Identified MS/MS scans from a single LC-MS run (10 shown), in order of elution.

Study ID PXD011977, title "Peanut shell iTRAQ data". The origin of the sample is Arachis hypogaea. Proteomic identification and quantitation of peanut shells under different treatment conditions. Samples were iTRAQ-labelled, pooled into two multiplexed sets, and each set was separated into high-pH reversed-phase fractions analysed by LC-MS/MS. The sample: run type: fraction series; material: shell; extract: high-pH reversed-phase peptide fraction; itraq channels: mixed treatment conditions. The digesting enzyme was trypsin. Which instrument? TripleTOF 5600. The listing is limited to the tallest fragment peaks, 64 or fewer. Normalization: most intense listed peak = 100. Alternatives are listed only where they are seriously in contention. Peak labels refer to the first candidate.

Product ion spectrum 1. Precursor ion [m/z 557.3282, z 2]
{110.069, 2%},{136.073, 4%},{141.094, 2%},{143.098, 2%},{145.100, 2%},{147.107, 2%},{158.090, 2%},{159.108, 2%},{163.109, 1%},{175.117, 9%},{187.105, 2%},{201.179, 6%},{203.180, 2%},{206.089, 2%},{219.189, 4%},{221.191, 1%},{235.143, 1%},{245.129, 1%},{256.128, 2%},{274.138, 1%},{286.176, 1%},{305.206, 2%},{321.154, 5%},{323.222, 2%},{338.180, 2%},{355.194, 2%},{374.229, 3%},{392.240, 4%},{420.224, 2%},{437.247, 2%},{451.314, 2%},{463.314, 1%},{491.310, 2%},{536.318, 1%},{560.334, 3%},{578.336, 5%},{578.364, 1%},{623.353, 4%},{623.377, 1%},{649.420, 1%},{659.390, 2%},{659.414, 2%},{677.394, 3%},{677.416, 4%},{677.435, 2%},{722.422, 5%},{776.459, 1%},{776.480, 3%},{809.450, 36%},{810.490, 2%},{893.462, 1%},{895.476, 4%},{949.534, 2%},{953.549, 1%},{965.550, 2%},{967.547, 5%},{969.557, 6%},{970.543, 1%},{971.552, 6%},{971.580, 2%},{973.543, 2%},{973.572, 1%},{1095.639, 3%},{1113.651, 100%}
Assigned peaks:
  175.117 y1
  338.180 y2
  437.247 y3
  536.318 y4
  623.353 y5
  722.422 y6
  392.240 b1
  491.310 b2
  578.336 b3
  677.416 b4
  776.480 b5
  158.090 y1-17
  321.154 y2-17
  420.224 y3-17
  560.334 b3-18
  659.414 b4-18
  463.314 a2
  1113.651 parent
  136.073 immonium Y
Interpretation: [iTRAQ8plex]-SVSVVYR
Estimated probability: 0.99

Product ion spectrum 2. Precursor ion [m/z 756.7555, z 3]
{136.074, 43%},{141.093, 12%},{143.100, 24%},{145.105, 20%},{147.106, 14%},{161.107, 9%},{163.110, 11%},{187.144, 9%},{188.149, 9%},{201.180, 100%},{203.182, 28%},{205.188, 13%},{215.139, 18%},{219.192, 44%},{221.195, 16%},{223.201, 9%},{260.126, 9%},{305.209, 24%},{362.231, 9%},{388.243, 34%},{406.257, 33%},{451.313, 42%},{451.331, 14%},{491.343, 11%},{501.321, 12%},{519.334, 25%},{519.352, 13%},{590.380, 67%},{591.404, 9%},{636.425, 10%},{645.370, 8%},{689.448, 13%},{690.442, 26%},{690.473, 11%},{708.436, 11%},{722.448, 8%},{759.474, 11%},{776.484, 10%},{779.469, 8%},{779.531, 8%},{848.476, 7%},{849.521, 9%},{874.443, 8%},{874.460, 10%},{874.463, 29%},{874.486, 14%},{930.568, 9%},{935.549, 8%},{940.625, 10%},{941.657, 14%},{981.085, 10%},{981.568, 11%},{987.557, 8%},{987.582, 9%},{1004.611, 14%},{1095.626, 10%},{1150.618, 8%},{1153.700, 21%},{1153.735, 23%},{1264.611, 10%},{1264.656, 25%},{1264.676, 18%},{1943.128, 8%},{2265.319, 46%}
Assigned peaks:
  451.313 y1
  1004.611 y7
  874.463 b5
  987.557 b6
  1150.618 b7
  1264.656 b8
  690.442 y4-18
  987.582 y7-17
  1264.676 y9-17
  645.370 b3-17
  136.074 immonium Y
Interpretation: [iTRAQ8plex]-NRSPDIYNPQAGSLK[iTRAQ8plex]
Estimated probability: 0.90

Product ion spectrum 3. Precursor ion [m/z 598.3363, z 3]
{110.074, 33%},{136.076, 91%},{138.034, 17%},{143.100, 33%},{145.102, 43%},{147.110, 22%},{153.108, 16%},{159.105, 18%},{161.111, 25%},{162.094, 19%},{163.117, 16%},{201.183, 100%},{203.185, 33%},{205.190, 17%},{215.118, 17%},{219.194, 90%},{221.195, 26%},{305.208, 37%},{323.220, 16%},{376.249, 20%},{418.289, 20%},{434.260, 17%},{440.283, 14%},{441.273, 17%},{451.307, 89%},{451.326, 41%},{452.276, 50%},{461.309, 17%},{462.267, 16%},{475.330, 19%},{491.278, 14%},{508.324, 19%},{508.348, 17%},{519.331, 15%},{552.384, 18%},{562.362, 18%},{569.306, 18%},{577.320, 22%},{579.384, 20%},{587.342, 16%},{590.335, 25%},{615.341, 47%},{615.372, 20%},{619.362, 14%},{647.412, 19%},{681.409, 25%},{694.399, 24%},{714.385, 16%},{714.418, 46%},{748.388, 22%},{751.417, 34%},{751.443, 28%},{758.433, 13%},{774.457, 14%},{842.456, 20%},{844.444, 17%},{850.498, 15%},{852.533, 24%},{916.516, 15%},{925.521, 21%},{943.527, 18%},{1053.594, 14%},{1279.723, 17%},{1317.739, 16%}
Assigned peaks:
  451.326 y1
  579.384 y2
  694.399 y3
  751.417 y4
  850.498 y5
  452.276 b1
  615.341 b2
  714.418 b3
  842.456 b4
  943.527 b5
  925.521 b5-18
  587.342 a2
  136.076 immonium Y
Interpretation: [iTRAQ8plex]-FYVQTVGDQK[iTRAQ8plex]
Estimated probability: 0.99

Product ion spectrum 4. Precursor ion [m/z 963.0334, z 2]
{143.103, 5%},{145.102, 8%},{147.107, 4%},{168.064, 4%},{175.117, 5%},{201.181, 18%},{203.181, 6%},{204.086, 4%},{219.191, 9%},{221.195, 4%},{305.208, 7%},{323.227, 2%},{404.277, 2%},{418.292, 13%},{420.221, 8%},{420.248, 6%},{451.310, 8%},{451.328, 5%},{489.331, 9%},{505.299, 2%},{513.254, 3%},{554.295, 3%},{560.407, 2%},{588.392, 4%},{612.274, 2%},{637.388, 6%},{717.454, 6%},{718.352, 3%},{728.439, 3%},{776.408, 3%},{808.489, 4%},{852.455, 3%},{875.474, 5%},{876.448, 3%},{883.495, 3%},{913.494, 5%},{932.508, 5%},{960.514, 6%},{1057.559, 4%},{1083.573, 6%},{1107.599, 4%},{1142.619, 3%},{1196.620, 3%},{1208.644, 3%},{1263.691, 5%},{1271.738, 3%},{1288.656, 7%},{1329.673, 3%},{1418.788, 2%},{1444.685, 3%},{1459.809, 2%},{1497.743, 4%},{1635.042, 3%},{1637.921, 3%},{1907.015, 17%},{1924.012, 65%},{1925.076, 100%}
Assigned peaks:
  451.310 y1
  637.388 y2
  1107.599 y7
  554.295 y7^2
  1208.644 y8
  418.292 b1
  489.331 b2
  588.392 b3
  717.454 b4
  1288.656 b10
  560.407 a3
  305.208 tag ion
Interpretation: [iTRAQ8plex]-LAVETNNAGNWK[iTRAQ8plex]
Estimated probability: 0.90

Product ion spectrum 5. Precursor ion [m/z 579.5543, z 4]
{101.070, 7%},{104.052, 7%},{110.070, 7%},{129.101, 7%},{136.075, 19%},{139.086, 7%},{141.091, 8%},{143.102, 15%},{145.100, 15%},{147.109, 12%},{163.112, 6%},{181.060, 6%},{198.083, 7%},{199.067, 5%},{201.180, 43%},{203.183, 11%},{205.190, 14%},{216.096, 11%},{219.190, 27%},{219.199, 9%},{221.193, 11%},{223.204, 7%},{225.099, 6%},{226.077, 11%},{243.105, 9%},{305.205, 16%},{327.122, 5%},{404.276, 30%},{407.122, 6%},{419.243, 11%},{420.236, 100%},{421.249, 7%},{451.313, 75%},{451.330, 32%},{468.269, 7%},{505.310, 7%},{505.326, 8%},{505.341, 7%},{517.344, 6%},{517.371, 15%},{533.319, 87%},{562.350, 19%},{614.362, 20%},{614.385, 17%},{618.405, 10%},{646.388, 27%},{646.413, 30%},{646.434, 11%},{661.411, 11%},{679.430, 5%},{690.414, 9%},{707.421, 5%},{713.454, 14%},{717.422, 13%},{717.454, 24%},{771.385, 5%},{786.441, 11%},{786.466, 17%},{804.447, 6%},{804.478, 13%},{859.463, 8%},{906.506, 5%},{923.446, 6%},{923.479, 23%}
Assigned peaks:
  451.313 y1
  707.421 y3
  420.236 b1
  533.319 b2
  646.413 b3
  717.454 b4
  804.478 b5
  562.350 y2-17
  690.414 y3-17
  786.466 b5-18
  505.326 a2
  618.405 a3
  101.070 immonium Q
  104.052 immonium M
Interpretation: [iTRAQ8plex]-DLLASMQNQSESQQK[iTRAQ8plex]
Estimated probability: 0.99

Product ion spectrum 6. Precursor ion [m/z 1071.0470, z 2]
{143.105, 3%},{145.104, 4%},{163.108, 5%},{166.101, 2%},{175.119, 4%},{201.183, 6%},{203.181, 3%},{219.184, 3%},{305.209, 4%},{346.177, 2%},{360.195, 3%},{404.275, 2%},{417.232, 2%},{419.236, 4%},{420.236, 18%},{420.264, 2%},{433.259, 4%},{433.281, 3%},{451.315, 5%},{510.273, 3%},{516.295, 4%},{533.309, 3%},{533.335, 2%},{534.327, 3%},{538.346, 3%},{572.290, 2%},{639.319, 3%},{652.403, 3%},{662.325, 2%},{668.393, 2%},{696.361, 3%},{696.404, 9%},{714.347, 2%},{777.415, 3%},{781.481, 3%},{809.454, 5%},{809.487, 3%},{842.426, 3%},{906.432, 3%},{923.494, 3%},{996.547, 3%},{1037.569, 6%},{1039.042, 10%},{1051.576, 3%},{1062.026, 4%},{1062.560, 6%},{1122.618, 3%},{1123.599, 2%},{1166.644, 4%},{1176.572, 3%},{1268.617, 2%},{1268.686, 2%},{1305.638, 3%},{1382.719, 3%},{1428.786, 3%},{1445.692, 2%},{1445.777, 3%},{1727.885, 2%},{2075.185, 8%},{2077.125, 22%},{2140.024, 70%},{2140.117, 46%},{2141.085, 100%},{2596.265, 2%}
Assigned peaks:
  175.119 y1
  346.177 y3
  516.295 y5
  1445.692 y13
  420.236 b1
  809.487 b4
  1051.576 b6
  1122.618 b7
  714.347 y13-18^2
  668.393 a3
  781.481 a4
  1062.026 parent-18^2
Interpretation: [iTRAQ8plex]-DLYINQAIQM[Oxidation]DVAGNR
Estimated probability: 0.90

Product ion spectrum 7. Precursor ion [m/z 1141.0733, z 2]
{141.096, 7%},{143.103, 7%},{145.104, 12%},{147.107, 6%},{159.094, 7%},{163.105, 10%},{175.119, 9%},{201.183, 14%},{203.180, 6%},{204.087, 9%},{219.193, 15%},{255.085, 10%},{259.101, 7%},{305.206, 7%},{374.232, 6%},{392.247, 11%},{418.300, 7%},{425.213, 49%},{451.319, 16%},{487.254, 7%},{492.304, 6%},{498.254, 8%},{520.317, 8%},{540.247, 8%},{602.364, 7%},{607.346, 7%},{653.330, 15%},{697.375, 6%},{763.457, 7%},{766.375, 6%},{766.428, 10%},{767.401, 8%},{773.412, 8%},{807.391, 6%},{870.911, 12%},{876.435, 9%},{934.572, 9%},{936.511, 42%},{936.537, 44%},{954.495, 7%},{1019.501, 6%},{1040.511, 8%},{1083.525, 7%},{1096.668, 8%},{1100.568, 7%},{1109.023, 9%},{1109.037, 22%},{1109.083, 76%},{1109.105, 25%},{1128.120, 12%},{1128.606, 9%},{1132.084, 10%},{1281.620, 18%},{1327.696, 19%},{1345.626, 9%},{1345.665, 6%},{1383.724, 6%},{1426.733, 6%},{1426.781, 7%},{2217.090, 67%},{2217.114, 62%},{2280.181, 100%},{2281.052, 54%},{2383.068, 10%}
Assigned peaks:
  175.119 y1
  425.213 y3
  540.247 y4
  653.330 y5
  766.428 y6
  936.511 y8
  1426.733 y12
  392.247 b1
  520.317 b2
  607.346 b3
  954.495 b6
  1083.525 b7
  1345.626 b9
  492.304 a2
  1109.083 parent-64^2
  1132.084 parent-18^2
Interpretation: [iTRAQ8plex]-SQSM[Oxidation]TVEFDGILLDYSR
Estimated probability: 0.99

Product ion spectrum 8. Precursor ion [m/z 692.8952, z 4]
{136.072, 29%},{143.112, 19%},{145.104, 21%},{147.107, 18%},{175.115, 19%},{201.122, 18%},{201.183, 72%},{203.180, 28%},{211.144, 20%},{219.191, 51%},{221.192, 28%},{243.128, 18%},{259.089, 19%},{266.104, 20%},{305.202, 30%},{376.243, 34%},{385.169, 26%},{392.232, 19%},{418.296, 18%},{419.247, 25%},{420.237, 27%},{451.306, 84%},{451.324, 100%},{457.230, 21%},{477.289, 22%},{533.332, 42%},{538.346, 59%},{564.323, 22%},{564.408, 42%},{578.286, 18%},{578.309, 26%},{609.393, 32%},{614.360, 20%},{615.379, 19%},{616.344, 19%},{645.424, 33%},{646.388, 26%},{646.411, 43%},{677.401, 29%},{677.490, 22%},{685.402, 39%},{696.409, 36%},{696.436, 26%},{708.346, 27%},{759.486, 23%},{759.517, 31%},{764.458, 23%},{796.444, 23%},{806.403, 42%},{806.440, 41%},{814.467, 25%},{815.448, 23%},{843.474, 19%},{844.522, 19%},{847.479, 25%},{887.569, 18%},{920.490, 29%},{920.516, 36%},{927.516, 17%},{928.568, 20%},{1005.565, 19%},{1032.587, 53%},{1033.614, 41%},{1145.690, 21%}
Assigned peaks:
  451.324 y1
  564.408 y2
  677.490 y3
  376.243 b1
  477.289 b2
  564.323 b3
  677.401 b4
  764.458 b5
  887.569 y5-18
  847.479 b6-18
  1005.565 b8-18
Interpretation: [iTRAQ8plex]-ATSLSTASIDDAVVIDDIIIK[iTRAQ8plex]
Estimated probability: 0.90

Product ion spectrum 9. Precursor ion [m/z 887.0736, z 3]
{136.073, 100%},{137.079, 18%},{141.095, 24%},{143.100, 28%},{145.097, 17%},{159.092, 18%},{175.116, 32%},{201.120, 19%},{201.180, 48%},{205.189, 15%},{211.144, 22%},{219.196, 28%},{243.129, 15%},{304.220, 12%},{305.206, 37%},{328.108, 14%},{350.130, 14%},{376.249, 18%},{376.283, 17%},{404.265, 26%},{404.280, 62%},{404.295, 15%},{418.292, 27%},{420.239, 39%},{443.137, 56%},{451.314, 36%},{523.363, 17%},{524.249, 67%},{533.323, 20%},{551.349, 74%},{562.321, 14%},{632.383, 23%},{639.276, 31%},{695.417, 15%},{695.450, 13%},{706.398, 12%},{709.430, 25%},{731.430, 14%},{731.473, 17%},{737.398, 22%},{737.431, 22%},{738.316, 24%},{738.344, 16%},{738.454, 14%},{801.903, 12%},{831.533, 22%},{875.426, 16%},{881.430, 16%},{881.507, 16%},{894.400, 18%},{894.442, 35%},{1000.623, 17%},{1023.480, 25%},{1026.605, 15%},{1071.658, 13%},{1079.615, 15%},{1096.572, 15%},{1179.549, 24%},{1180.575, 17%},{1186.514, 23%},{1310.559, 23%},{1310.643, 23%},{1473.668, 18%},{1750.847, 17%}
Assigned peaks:
  175.116 y1
  524.249 y4
  639.276 y5
  738.344 y6
  894.442 y8
  1023.480 y9
  1186.514 y10
  404.280 b1
  551.349 b2
  737.431 b3
  1179.549 b7
  1473.668 b9
  376.283 a1
  523.363 a2
  709.430 a3
  136.073 immonium Y
  159.092 immonium W
Interpretation: [iTRAQ8plex]-VFWPDDDMYYEGVVDSFDR
Estimated probability: 0.99

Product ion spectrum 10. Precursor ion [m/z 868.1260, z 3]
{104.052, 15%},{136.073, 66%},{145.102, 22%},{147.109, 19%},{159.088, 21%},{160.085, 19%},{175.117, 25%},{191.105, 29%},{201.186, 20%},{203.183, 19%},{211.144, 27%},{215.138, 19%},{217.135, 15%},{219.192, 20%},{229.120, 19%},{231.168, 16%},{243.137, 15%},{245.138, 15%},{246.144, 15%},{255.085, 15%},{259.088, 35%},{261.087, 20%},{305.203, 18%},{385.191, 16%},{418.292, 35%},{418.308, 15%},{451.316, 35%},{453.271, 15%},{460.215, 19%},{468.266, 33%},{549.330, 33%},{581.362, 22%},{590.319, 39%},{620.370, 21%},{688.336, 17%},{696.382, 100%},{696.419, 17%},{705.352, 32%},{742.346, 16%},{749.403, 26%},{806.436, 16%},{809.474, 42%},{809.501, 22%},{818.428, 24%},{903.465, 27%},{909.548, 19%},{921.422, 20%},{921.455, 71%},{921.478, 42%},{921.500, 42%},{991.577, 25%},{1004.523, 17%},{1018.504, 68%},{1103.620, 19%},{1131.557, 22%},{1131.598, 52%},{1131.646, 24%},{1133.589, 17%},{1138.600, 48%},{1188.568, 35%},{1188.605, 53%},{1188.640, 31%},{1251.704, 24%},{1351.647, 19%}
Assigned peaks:
  175.117 y1
  590.319 y6
  705.352 y7
  818.428 y8
  1004.523 y9
  1188.605 y11
  1351.647 y12
  468.266 b1
  581.362 b2
  696.382 b3
  809.474 b4
  1138.600 b7
  1251.704 b8
  688.336 y7-17
  991.577 b6-18
  136.073 immonium Y
  159.088 immonium W
Interpretation: [iTRAQ8plex]-YIDIVTELYPSWLDGASLSR
Estimated probability: 0.99